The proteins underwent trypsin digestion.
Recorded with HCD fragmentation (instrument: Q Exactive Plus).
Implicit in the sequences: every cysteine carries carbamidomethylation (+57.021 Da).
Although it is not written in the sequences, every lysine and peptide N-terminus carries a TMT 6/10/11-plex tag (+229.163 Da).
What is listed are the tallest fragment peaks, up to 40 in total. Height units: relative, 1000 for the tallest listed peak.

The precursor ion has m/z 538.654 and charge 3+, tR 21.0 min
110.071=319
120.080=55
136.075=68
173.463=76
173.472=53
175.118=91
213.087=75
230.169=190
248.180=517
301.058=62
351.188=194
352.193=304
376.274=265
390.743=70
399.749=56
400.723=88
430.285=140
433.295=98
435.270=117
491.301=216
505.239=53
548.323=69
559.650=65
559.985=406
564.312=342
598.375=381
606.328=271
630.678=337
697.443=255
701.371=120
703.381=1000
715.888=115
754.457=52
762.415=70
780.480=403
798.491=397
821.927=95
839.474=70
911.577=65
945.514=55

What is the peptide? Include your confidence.
VTPAVTIPDDK
Reliability: confident

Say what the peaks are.
y1 = 376.27, y2 = 491.30, y3 = 606.33, y4 = 703.38, y4(2+) = 352.19, b2 = 430.29, b4 = 598.38, b5 = 697.44, b6 = 798.49, b7 = 911.58, b6-18 = 780.48, PD internal = 213.09, whole tag = 230.17

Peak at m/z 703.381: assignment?
For m/z 703.381, the assignment is y4: the last 4 residues (PDDK), charge 1+.

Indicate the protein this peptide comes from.
Malate dehydrogenase (CTHT_0070260, G0SHJ7, Chaetomium thermophilum), residues 191 to 201.